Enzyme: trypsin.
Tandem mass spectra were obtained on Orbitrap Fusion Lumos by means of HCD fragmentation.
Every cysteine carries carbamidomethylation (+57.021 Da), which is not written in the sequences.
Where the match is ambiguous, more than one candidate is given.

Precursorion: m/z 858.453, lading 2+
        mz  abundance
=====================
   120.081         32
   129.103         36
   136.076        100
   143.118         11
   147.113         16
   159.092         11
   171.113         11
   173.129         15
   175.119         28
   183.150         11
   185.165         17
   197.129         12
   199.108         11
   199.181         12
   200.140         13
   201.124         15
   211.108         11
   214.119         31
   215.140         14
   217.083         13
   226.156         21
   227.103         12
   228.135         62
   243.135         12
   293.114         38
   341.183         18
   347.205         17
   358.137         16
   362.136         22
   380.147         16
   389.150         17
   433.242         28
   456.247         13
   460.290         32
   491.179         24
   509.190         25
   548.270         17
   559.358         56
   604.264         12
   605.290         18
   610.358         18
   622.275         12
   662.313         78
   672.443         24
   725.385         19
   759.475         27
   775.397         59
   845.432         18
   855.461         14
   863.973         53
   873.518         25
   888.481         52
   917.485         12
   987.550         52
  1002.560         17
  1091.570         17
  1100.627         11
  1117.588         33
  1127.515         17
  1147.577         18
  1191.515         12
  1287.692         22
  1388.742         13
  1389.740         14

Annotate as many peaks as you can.
147.113 (y1); 433.242 (y4); 548.270 (y5); 605.290 (y6); 662.313 (y7); 775.397 (y8); 888.481 (y9); 987.550 (y10); 1100.627 (y11); 228.135 (b2); 456.247 (b4); 129.103 (y1-H2O); 211.108 (b2-NH3); 200.140 (a2); 389.150 (LDC internal)

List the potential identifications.
LNLDCIVILGGN(+0.98)GTQK
P(correct): 0.98
Also possible: -